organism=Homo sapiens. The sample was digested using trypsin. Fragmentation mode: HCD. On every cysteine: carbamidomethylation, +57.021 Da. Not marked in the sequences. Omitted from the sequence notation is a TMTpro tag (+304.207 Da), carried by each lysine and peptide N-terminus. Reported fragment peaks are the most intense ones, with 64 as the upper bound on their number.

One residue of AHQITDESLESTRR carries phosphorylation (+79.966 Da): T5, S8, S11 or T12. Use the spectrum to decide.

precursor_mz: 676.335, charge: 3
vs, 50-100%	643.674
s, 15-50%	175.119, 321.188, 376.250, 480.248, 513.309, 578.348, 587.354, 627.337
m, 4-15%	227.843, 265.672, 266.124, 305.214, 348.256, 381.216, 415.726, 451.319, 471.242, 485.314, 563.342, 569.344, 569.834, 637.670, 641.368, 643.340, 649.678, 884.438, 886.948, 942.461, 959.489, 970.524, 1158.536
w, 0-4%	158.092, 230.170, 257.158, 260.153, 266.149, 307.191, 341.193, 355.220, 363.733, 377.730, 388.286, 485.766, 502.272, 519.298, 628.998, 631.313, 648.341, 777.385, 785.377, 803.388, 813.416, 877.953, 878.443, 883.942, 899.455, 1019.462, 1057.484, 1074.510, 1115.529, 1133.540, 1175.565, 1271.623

The modification sits at S8, so the peptide is AHQITDES(ph)LESTRR. Localization to S8 is in line with b6^2 at 485.766 and b6 at 970.524; localization to T5 is not. Fits S8, not S11: y4^2 at 260.153, y6^2 at 381.216 and y4 at 519.298. The modification must be on S8, not on T12, to fit y4^2 at 260.153, y6^2 at 381.216 and y4 at 519.298.

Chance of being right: 99%
Matched peaks: 158.09 is y1-NH3 | 175.12 is y1 | 257.16 is b2^2 | 260.15 is y4^2 | 266.12 is int(HQ) | 305.21 is tag ion | 321.19 is b3^2 | 348.26 is a1 | 376.25 is b1 | 377.73 is b4^2 | 381.22 is y6^2 | 415.73 is y7-H3PO4^2 | 480.25 is y8-H3PO4^2 | 485.31 is a2 | 485.77 is b6^2 | 502.27 is y4-NH3 | 513.31 is b2 | 519.30 is y4 | 631.31 is y5-NH3 | 641.37 is b3 | 643.67 is p-H3PO4^3 | 648.34 is y5 | 777.39 is y13-H3PO4^2 | 877.95 is b13-H3PO4^2 | 959.49 is y8-H3PO4 | 970.52 is b6 | 1074.51 is y9-H3PO4 | 1175.57 is y10-H3PO4